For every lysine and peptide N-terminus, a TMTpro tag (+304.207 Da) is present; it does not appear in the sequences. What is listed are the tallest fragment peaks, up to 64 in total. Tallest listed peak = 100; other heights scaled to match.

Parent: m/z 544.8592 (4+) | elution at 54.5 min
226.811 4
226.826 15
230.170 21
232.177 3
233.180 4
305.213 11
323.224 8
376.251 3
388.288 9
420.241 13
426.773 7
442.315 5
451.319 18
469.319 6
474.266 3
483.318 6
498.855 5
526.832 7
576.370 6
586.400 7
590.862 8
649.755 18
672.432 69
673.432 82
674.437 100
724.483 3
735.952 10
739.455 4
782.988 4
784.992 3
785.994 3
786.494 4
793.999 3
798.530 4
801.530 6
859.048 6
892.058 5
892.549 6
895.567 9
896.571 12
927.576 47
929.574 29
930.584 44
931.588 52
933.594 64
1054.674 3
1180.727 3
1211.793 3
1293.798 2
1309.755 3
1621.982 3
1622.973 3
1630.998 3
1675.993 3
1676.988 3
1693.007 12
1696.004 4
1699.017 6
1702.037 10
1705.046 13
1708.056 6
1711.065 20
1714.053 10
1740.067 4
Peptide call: DKLSQIKK
Confidence in the match: probable, 90%
Modifications: only the fixed ones | Chemical formula: C74[13C]28H178N16[15N]8O25 | Calculated monoisotopic mass: 2175.4097 Da | Error: -0.9 ppm | Intensity explained: 11% | Backbone bonds with an ion: 7 of 7 | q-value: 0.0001
Annotated peaks: 305.213 (cleaved tag) | 420.241 (b1) | 426.773 (b2²⁺) | 442.315 (y2²⁺) | 451.319 (y1) | 483.318 (b3²⁺) | 498.855 (y3²⁺) | 526.832 (b4²⁺) | 586.400 (y7³⁺) | 590.862 (b5²⁺) | 1180.727 (b5) | 1211.793 (y5) | 1293.798 (b6)

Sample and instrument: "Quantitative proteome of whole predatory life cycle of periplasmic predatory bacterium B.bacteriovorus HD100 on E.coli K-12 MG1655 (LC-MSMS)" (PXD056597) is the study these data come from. This sample is of Bdellovibrio bacteriovorus HD100 origin. Recorded for this sample: strain: HD100 and K-12 MG1655; material: cell pellet; genotype: wild type; medium: Ca/HEPES buffer. Digestion: trypsin. Instrument = Orbitrap Fusion Lumos.